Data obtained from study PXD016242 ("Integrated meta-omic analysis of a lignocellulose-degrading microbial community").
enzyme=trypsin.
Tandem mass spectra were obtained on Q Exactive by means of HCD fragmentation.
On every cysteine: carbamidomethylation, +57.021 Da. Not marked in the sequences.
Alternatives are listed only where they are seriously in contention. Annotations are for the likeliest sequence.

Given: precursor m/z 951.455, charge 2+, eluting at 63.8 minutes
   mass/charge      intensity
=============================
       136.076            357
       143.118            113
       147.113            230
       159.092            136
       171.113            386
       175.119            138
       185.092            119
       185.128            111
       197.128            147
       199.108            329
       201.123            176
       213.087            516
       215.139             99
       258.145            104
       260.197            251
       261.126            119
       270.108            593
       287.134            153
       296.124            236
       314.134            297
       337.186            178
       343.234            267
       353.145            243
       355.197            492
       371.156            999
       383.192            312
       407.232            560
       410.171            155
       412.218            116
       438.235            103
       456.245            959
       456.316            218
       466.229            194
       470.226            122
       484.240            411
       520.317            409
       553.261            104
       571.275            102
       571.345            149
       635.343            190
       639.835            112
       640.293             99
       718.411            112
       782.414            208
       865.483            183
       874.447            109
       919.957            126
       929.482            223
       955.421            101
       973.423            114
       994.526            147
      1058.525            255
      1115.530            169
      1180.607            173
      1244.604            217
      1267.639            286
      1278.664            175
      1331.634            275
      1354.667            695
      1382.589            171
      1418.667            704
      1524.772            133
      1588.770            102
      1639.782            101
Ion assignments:
| m/z | ion |
|---|---|
| 147.11 | y1 |
| 159.09 | imm W |
| 171.11 | a2 |
| 185.09 | internal PD-CO |
| 199.11 | b2 |
| 201.12 | internal IS |
| 213.09 | internal PD |
| 258.15 | internal GIS |
| 260.20 | y2 |
| 261.13 | internal IM[+15.9949] |
| 270.11 | internal PDG |
| 296.12 | b3-H2O |
| 314.13 | b3 |
| 343.23 | y3-CH4SO |
| 353.15 | b4-H2O |
| 371.16 | b4 |
| 383.19 | internal PDGI |
| 407.23 | y3 |
| 410.17 | internal FFD |
| 456.25 | a5 |
| 456.32 | y4-CH4SO |
| 466.23 | b5-H2O |
| 470.23 | internal PDGIS |
| 484.24 | b5 |
| 520.32 | y4 |
| 553.26 | b6-H2O |
| 571.28 | b6 |
| 571.35 | y5-CH4SO |
| 635.34 | y5 |
| 640.29 | b7-H2O |
| 718.41 | y6-CH4SO |
| 782.41 | y6 |
| 865.48 | y7-CH4SO |
| 929.48 | y7 |
| 955.42 | b9-H2O |
| 973.42 | b9 |
| 994.53 | y8-CH4SO |
| 1058.53 | y8 |
| 1180.61 | y9-CH4SO |
| 1244.60 | y9 |
| 1267.64 | y10-CH4SO |
| 1331.63 | y10 |
| 1354.67 | y11-CH4SO |
| 1382.59 | b12 |
| 1418.67 | y11 |
| 1524.77 | y13-CH4SO |
| 1588.77 | y13 |
Hits:
  TPDGISSWEFFDIM[+15.9949]LK	0.99
Mods: oxidation on M14
Calculated monoisotopic mass: 1900.8917 Da
Intensity explained: 82%
Cleavages seen: 14 of 15
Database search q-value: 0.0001
Protein: LL-diaminopimelate aminotransferase (dapL, A3DK17)
Location: 352-367
Taxon: Acetivibrio thermocellus
Measured neutral mass: 1900.895 Da